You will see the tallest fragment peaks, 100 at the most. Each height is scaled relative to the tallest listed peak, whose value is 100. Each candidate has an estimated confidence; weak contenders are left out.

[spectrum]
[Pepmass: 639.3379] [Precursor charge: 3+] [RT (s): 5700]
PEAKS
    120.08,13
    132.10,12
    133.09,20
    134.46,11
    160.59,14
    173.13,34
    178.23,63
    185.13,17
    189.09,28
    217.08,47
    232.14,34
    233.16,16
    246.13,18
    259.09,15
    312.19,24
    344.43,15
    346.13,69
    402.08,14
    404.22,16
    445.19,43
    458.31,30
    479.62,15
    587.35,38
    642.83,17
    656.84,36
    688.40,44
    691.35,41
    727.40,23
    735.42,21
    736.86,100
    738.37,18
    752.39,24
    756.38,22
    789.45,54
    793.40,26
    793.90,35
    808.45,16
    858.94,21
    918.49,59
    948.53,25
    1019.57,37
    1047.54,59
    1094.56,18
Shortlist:
1. SEEVPTILEETTELLGR (99%)
Modifications: none | Chemical formula: C82H138N20O32 | Monoisotopic mass: 1914.9786 Da | Explained intensity: 47% | Backbone bonds with an ion: 11 of 16 | Residues the ladder does not order: S1-E2, P5-I7, G16-R17
Assignments: 346.13 [b_3] | 1047.54 [y_9] | 918.49 [y_8] | 789.45 [y_7] | 217.08 [b_2] | 688.40 [y_6] | 445.19 [b_4] | 587.35 [y_5] | 232.14 [y_2] | 458.31 [y_4] | 189.09 [a_2] | 312.19 [internal PTI] | 727.40 [y_13-18^2+] | 756.38 [b_7] | 738.37 [b_7-18] | 259.09 [internal EE]

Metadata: Digestion was done with trypsin. Spectra from Orbitrap Fusion Lumos, fragmentation method HCD.